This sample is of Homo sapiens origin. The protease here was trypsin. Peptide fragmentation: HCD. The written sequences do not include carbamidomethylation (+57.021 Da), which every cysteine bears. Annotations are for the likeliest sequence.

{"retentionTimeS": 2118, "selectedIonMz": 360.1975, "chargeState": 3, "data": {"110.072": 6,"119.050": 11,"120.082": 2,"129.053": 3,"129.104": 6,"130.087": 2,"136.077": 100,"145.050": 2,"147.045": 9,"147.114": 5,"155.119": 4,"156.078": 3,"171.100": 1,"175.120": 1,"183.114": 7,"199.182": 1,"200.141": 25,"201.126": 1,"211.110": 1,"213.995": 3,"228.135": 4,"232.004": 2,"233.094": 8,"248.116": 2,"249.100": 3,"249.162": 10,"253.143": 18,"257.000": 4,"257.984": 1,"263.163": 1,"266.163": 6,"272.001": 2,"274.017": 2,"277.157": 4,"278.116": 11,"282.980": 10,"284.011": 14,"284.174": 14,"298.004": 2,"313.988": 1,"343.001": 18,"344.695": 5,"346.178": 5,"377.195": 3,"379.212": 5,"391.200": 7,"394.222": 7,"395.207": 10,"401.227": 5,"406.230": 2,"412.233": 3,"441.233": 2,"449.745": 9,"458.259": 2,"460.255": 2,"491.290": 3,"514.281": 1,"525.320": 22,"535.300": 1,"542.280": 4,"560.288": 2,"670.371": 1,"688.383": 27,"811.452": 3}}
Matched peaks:
147.114	y_1+
284.174	y_2+
412.233	y_3+
525.320	y_4+
263.163	y_4++
688.383	y_5+
344.695	y_5++
458.259	y_7++
278.116	b_2+
391.200	b_3+
129.104	y_1-H2O+
130.087	y_1-NH3+
266.163	y_2-H2O+
394.222	y_3-H2O+
395.207	y_3-NH3+
449.745	y_7-NH3++
200.141	int NL-CO
228.135	int NL
249.162	int LY-CO
277.157	int LY
379.212	int LQH
110.072	immonium H
136.077	immonium Y
Sequence: YNLYLQHK - very strong, 99%
Modified residues: none
Elemental formula: C51H75N13O13
Monoisotopic mass: 1077.5607 Da
Precursor mass error: +9.2 ppm
Bonds covered: 7 of 7
From protein: Cilia- and flagella-associated protein 184 (CFAP184, Q2M329)
Position in protein: 245-252
Species: Homo sapiens
Order taken from the database: none